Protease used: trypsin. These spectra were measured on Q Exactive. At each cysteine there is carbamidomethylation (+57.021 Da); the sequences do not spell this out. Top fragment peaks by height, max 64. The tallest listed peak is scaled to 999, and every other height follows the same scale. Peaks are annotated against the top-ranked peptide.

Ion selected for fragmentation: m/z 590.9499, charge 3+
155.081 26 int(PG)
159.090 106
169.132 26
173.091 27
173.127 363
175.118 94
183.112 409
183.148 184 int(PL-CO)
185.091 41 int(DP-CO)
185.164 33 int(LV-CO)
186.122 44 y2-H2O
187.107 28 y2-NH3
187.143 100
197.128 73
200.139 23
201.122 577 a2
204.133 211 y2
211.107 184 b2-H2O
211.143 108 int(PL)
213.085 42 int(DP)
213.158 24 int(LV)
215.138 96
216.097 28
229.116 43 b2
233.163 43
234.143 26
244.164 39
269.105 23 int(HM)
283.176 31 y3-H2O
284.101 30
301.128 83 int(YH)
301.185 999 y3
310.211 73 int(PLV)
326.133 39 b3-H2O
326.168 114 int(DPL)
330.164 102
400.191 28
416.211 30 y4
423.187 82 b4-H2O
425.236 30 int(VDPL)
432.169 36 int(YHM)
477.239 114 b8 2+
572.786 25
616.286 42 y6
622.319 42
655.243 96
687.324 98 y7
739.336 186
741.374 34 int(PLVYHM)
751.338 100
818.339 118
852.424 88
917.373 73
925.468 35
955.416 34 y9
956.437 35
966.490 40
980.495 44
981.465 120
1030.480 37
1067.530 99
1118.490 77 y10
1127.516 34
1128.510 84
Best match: EVDPLVYHMAAEDPGK (0.99)
Modifications: none | Elemental formula: C78H119N19O26S | Calculated mass: 1769.8294 Da | Matched intensity: 55% | Cleavages seen: 9 of 15 | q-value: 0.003 | Stretches of unproven order: E1-V2, D3-V6, A11-E12, G15-K16